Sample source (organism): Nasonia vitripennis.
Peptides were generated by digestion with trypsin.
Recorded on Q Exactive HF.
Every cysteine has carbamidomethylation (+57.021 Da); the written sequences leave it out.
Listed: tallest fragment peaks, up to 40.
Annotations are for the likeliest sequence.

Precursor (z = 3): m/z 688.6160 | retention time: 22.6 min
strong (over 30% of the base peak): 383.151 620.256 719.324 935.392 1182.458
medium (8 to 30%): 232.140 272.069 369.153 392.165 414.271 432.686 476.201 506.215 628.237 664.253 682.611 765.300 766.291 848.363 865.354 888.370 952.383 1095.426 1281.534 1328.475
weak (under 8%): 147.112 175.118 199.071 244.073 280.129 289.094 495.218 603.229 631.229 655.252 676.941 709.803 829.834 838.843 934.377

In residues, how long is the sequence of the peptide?
17 residues long.

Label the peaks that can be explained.
175.118 is y1 +R | 232.140 is y2 +G | 392.165 is y3 +C | 506.215 is y4 +N | 620.256 is y5 +N | 719.324 is y6 +V | 848.363 is y7 +E | 935.392 is y8 +S | 1095.426 is y9 +C | 1182.458 is y10 +S | 1281.534 is y11 +V | 709.803 is y12 2+ +H | 838.843 is y14 2+ +EE | 888.370 is y15 2+ +V | 289.094 is b2 +QC | 603.229 is y5-NH3 | 829.834 is y14-H2O 2+ | 272.069 is b2-NH3 | 628.237 is b5-H2O | 765.300 is b6-H2O | 766.291 is b6-NH3 | 383.151 is b6-H2O 2+ | 865.354 is b7-NH3 | 432.686 is b7-H2O 2+ | 952.383 is b8-NH3 | 476.201 is b8-H2O 2+ | 1328.475 is b11-NH3 | 664.253 is b11-H2O 2+ | 682.611 is prec-H2O 3+ | 495.218 is int. VEEH

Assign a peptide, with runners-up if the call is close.
QCVEEHVSCSEVNNCGR (99%)

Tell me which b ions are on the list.
b2.